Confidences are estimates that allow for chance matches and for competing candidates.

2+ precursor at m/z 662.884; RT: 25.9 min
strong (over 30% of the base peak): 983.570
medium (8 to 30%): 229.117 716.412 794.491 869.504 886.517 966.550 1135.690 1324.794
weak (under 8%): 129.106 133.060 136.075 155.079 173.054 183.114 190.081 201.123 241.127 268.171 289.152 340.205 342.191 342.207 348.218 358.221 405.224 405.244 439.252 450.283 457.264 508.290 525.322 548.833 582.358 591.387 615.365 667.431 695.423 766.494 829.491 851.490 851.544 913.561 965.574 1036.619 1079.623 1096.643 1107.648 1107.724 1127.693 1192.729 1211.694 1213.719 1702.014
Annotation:
- 133.060: y1
- 190.081: y2
- 289.152: y3
- 615.365: y6
- 716.412: y7
- 829.491: y8
- 886.517: y9
- 983.570: y10
- 1096.643: y11
- 548.833: y11^2
- 1211.694: y12
- 229.117: b2
- 342.207: b3
- 439.252: b4
- 965.574: b9
- 1036.619: b10
- 1135.690: b11
- 173.054: y2-NH3
- 966.550: y10-NH3
- 1079.623: y11-NH3
- 201.123: a2
Best candidate: IDLPGITRVAVGN
Confidence: 0.99
Formula: C58H101N17O18
Calculated mass: 1323.7510 Da
Bonds covered: 11 of 12
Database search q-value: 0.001
From protein: Interferon-induced GTP-binding protein Mx1 (MX1, P20591)
Organism: Homo sapiens
Order not shown by the fragments: R8-V9

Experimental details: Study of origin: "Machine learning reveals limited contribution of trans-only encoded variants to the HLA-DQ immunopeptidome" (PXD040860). Species sampled: Homo sapiens. The peptides were analyzed without enzymatic digestion. The mass spectrometer used for acquisition was TripleTOF 5600.